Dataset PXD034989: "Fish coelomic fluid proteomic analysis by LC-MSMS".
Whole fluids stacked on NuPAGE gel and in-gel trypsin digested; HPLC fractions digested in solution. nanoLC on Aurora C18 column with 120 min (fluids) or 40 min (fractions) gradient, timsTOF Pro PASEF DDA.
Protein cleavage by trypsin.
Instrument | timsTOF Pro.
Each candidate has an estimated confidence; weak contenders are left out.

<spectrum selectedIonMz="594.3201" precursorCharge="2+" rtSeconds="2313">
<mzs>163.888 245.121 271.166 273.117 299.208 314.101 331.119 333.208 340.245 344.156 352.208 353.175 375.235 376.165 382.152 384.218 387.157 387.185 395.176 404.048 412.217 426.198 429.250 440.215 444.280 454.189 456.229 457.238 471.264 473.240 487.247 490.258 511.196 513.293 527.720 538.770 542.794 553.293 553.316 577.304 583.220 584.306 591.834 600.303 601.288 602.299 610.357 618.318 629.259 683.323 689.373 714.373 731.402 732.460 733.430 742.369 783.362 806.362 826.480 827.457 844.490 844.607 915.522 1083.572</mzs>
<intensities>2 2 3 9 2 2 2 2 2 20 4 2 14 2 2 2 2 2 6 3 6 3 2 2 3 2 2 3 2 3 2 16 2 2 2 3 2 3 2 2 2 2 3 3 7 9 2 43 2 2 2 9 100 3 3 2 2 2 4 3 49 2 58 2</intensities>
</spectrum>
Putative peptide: SGQAILQDSLR - 99%
Mods: none
Elemental formula: C49H86N16O18
Calculated mass: 1186.6306 Da
Precursor error: -4.2 ppm
Matched intensity: 76%
Cleavages seen: 6 of 10
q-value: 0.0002
Peak labels:
- 245.12: a3
- 273.12: b3
- 344.16: b4
- 375.24: y3
- 440.22: b5-NH3
- 457.24: b5
- 473.24: y4-NH3
- 490.26: y4
- 513.29: y9-H2O(2+)
- 553.29: b6-NH3
- 600.30: y5-H2O
- 601.29: y5-NH3
- 618.32: y5
- 714.37: y6-NH3
- 731.40: y6
- 826.48: y7-H2O
- 827.46: y7-NH3
- 844.49: y7
- 915.52: y8
- 1083.57: y10-NH3